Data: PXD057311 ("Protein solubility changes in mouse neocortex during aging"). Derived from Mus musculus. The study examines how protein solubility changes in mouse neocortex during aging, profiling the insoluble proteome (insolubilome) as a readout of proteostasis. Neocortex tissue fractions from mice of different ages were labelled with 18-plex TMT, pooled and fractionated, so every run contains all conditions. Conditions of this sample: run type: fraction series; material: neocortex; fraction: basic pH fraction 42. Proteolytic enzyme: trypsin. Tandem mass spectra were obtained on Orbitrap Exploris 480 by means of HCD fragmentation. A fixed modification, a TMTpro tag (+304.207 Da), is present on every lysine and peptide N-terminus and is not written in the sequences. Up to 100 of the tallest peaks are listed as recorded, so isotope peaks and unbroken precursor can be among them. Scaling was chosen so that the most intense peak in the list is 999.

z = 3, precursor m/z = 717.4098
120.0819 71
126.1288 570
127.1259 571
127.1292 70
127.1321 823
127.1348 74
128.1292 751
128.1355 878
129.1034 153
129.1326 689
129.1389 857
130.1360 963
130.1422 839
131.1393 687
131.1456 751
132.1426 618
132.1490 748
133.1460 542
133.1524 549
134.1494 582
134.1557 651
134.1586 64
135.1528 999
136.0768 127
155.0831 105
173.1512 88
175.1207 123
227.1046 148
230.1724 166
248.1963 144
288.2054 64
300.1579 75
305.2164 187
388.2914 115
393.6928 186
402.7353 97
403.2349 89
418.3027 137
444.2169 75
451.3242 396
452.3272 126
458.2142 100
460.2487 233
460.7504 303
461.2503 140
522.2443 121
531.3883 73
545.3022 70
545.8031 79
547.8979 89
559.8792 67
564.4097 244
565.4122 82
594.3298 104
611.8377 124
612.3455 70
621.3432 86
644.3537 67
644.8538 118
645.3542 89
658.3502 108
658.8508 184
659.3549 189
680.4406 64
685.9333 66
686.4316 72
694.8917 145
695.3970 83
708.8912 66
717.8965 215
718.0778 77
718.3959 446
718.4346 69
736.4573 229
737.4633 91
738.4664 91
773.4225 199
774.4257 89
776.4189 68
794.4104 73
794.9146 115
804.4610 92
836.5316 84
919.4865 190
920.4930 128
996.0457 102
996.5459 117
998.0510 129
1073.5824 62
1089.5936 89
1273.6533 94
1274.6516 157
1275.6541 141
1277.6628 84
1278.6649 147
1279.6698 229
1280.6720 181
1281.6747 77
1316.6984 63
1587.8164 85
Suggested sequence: REVDDLGPEVGDIK
Reliability: very high
Elemental formula: C81[13C]14H158N20[15N]4O31 | Mass error: +9.3 ppm | Matched intensity: 68% | Cleavages seen: 7 of 13 | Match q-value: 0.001 | Protein match: ATP-dependent RNA helicase DHX15 (Dhx15, O35286) | Species: Mus musculus | Order not shown by the fragments: R1-D4, L6-G7, P8-E9, G11-D12
Labelled peaks: 126.13 (reporter), 127.13 (reporter), 127.13 (reporter), 127.13 (reporter), 127.13 (reporter), 128.13 (reporter), 128.14 (reporter), 129.13 (reporter), 129.14 (reporter), 130.14 (reporter), 130.14 (reporter), 131.14 (reporter), 131.15 (reporter), 132.14 (reporter), 132.15 (reporter), 133.15 (reporter), 133.15 (reporter), 134.15 (reporter), 134.16 (reporter), 134.16 (reporter), 135.15 (reporter), 305.22 (intact tag), 402.74 (b4²⁺), 403.23 (b4²⁺ iso1), 451.32 (y1), 452.33 (y1 iso1), 460.25 (b5²⁺), 545.30 (b7²⁺), 545.80 (b7²⁺ iso1), 564.41 (y2), 565.41 (y2 iso1), 658.35 (b9²⁺), 736.46 (y4), 737.46 (y4 iso1), 804.46 (b4), 919.49 (b5), 920.49 (b5 iso1), 1089.59 (b7)